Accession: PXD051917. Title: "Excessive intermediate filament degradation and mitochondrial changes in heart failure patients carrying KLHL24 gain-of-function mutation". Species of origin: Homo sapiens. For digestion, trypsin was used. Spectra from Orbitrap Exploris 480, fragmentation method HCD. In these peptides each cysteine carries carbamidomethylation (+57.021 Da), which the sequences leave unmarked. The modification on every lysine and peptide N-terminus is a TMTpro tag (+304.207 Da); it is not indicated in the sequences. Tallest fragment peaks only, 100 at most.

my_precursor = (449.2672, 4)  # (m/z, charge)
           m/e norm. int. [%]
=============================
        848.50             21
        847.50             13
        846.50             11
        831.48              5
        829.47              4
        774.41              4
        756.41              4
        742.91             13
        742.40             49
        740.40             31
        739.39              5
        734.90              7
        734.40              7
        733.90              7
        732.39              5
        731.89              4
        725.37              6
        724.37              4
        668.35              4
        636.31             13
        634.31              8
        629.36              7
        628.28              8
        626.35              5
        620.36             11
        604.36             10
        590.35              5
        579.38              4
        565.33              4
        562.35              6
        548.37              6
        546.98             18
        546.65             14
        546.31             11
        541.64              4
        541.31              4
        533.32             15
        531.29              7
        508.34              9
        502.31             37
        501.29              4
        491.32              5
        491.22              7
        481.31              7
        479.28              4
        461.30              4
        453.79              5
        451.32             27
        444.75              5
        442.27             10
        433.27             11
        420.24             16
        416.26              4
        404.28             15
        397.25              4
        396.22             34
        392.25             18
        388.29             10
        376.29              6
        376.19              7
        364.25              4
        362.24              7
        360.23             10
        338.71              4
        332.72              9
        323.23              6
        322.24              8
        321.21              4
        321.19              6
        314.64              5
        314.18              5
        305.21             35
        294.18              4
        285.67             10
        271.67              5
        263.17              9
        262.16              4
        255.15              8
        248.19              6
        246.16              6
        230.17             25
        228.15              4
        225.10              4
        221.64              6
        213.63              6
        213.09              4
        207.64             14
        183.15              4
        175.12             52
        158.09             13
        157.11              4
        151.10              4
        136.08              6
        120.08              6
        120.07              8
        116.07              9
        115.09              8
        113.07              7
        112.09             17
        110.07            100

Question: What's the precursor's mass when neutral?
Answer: Using (m/z − 1.00728) × 4, the mass is 1793.040 Da.

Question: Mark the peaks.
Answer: y_1 = 175.12, y_3²⁺ = 332.72, y_4²⁺ = 397.25, y_5²⁺ = 453.79, y_6²⁺ = 502.31, b_1 = 392.25, b_3²⁺ = 338.71, b_4²⁺ = 396.22, b_5²⁺ = 444.75, b_6²⁺ = 501.29, y_1-H2O = 157.11, y_1-NH3 = 158.09, y_8-NH3²⁺ = 629.36, b_4-NH3 = 774.41, a_1 = 364.25, Imm-R-NH3 = 112.09, cleaved tag = 305.21

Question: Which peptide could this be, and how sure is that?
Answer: SQRDPLEGKR
Estimated confidence: 99%

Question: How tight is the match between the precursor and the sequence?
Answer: Since the calculated m/z is 449.2674, the error works out to -0.4 ppm.

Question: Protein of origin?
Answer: Pleckstrin homology domain-containing family A member 7 (PLEKHA7, Q6IQ23), residues 347 to 356.